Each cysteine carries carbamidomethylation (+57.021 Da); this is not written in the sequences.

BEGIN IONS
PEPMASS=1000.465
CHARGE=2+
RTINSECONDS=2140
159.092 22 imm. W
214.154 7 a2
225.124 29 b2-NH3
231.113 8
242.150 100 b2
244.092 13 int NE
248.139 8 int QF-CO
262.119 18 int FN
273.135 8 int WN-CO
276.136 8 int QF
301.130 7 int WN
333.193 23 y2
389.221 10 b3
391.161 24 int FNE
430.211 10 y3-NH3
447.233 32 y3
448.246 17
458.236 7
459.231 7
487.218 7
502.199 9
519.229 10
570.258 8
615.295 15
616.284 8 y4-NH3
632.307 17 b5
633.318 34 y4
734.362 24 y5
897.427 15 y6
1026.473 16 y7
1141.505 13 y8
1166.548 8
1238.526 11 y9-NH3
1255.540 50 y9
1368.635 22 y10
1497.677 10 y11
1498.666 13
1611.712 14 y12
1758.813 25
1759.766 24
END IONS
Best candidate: IQFNEINDEYTWNWK (99%)
Modified residues: none | Formula: C93H126N22O28 | Monoisotopic mass: 1998.9112 Da | Neutral mass: 1998.915 Da | Order not fixed by the main ion series: I1-Q2, W14-K15

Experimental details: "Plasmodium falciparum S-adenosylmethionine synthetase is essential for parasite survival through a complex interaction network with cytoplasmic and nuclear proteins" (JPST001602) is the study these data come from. Sample details: organism: Plasmodium falciparum; strain: NF54; extract: streptavidin pull-down of biotinylated proteins; method: nanoLC-MS/MS Orbitrap Exploris 480 DDA positive mode. The sample was digested using trypsin. Fragment ions were generated by HCD.